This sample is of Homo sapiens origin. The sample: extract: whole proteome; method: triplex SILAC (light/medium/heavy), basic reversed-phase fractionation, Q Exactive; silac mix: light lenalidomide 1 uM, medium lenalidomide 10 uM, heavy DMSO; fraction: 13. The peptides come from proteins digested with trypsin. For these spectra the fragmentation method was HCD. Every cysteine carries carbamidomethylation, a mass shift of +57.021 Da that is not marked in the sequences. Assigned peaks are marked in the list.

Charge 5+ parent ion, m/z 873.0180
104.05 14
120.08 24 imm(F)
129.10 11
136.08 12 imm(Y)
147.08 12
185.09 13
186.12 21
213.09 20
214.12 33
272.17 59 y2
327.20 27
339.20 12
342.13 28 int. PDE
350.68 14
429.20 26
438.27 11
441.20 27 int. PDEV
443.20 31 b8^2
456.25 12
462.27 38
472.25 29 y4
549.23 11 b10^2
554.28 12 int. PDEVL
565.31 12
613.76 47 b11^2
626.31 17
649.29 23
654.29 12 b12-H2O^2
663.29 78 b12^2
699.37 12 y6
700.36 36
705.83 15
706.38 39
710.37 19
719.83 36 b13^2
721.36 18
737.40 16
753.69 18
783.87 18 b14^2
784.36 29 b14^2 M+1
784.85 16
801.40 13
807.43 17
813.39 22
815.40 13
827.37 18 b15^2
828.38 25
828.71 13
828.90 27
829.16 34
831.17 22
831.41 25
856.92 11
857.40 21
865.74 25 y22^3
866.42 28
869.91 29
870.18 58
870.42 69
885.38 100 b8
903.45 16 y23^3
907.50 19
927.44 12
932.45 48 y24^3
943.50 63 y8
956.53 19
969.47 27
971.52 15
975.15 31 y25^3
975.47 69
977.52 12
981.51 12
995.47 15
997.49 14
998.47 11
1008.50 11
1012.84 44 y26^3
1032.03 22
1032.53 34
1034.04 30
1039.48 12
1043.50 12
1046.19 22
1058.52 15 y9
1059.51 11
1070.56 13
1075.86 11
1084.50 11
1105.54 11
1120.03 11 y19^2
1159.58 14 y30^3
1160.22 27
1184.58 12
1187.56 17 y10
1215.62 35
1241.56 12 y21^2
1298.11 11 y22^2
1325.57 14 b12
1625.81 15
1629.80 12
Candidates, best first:
#1 SCHDKSGIPDEVLQSILDQYSNKSESQKEDPFNIAEPR 0.90
Modifications: only the fixed ones
Calculated mass: 4360.0554 Da
Mass error: -0.4 ppm
Cleavages seen: 16 of 37
From protein: Zinc finger protein 281 (ZNF281, Q9Y2X9)
Location: 595-632
Taxon: Homo sapiens